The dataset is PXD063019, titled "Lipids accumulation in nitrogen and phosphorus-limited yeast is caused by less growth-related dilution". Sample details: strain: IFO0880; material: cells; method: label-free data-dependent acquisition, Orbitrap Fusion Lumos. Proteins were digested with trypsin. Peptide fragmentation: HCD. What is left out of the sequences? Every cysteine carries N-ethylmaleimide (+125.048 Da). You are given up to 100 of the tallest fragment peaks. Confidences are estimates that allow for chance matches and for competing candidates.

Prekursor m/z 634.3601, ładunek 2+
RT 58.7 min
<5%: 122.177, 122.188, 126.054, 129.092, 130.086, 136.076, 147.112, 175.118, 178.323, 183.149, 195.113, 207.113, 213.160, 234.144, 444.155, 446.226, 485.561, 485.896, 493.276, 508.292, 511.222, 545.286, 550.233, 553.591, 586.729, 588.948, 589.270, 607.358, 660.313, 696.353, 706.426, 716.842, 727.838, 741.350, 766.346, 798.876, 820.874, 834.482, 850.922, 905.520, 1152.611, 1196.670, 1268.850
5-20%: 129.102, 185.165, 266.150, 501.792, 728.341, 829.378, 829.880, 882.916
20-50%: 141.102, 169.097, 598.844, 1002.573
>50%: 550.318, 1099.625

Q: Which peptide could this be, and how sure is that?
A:
- APPPAQVVSFVR (prob. 99%)

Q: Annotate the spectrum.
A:
141.102 a2
169.097 b2
175.118 y1
195.113 int PP
266.150 b3
493.276 y9-17^2+
501.792 y9^2+
508.292 y4
550.318 y10^2+
598.844 y11^2+
607.358 y5
706.426 y6
834.482 y7
905.520 y8
1002.573 y9
1099.625 y10
1196.670 y11